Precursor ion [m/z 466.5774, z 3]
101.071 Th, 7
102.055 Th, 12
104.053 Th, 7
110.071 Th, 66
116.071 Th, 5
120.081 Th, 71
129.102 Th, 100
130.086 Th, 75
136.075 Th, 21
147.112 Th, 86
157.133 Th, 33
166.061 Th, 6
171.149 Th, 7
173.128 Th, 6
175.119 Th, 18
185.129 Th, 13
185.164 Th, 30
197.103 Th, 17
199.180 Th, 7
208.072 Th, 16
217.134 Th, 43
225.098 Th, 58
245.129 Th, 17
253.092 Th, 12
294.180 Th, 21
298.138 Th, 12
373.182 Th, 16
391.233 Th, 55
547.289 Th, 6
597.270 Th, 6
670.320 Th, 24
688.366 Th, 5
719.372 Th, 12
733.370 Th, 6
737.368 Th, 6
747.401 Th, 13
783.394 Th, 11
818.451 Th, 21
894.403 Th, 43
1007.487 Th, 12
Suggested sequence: SHTRDPAEIPFK 0.99
Elemental formula: C62H96N18O19
Calculated monoisotopic mass: 1396.7099 Da
Explained intensity: 71%
Bonds covered: 6 of 11
Measured neutral mass: 1396.710 Da
Order taken from the database: S1-H2, T3-D5, P6-E8
Matched peaks:
101.071 Th, 7 (?)
102.055 Th, 12 (immonium E)
104.053 Th, 7 (?)
110.071 Th, 66 (immonium H)
116.071 Th, 5 (?)
120.081 Th, 71 (immonium F)
129.102 Th, 100 (y1-H2O)
130.086 Th, 75 (y1-NH3)
136.075 Th, 21 (?)
147.112 Th, 86 (y1)
157.133 Th, 33 (?)
166.061 Th, 6 (?)
171.149 Th, 7 (?)
173.128 Th, 6 (?)
175.119 Th, 18 (?)
185.129 Th, 13 (?)
185.164 Th, 30 (?)
197.103 Th, 17 (a2)
199.180 Th, 7 (?)
208.072 Th, 16 (?)
217.134 Th, 43 (internal-PF-CO)
225.098 Th, 58 (b2)
245.129 Th, 17 (internal-PF)
253.092 Th, 12 (?)
294.180 Th, 21 (y2)
298.138 Th, 12 (internal-PAE)
373.182 Th, 16 (internal-TRD)
391.233 Th, 55 (y3)
547.289 Th, 6 (?)
597.270 Th, 6 (b5)
670.320 Th, 24 (?)
688.366 Th, 5 (?)
719.372 Th, 12 (?)
733.370 Th, 6 (?)
737.368 Th, 6 (?)
747.401 Th, 13 (?)
783.394 Th, 11 (?)
818.451 Th, 21 (?)
894.403 Th, 43 (b8)
1007.487 Th, 12 (b9)

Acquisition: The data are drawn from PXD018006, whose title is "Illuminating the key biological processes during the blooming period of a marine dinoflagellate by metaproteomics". The sample was prepared from Prorocentrum donghaiense. The protein sample was treated with trypsin for digestion. Fragmentation by HCD; spectra measured on Q Exactive HF.